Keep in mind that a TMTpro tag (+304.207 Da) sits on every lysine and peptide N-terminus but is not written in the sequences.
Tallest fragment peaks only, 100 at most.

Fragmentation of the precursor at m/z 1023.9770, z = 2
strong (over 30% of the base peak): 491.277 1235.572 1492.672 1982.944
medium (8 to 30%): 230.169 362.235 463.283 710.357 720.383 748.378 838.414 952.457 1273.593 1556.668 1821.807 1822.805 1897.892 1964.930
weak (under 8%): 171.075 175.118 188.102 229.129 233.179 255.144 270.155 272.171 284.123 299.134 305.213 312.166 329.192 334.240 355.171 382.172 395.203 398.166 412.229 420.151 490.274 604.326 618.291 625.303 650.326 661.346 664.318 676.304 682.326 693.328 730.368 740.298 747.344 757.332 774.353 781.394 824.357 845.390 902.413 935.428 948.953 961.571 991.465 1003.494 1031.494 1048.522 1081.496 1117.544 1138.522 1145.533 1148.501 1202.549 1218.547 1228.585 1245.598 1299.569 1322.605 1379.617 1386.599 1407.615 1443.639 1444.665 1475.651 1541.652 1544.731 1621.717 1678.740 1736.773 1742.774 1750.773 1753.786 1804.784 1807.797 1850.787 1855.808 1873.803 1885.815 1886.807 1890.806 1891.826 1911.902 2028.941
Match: GEP(+15.99)GSPGENGAP(+15.99)GQM(+15.99)GPR
Match probability: 0.75
Other possibilities: n/a
Peak assignments:
  175.12 y1
  255.14 y2-NH3
  272.17 y2
  284.12 PGE internal
  299.13 P(+15.99)GQ internal
  305.21 cleaved tag
  312.17 y3-NH3
  329.19 y3
  334.24 a1
  362.24 b1
  398.17 PGEN internal
  412.23 y4-CH4SO
  463.28 a2
  491.28 b2
  604.33 b3
  661.35 b4
  710.36 y7-CH4SO
  720.38 a5
  730.37 b5-H2O
  748.38 b5
  757.33 y7-NH3
  774.35 y7
  781.39 y8-CH4SO
  838.41 y9-CH4SO
  845.39 y8
  902.41 y9
  952.46 y10-CH4SO
  1003.49 a8
  1031.49 b8
  1081.50 y11-CH4SO
  1117.54 a9
  1138.52 y12-CH4SO
  1145.53 b9
  1202.55 b10
  1235.57 y13-CH4SO
  1245.60 a11
  1273.59 b11
  1299.57 y13
  1322.61 y14-CH4SO
  1379.62 y15-CH4SO
  1386.60 y14
  1492.67 y16-CH4SO
  1556.67 y16
  1621.72 y17-CH4SO
  1855.81 b17-NH3

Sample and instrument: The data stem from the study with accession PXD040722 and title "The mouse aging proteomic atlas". Taxon: Mus musculus. Recorded for this sample: strain: C57BL/6J; genotype: wild type; mixed in run: ages 6, 15, 24 and 30 months. The proteins had been digested by trypsin. Mass spectrometer: Orbitrap Fusion Lumos.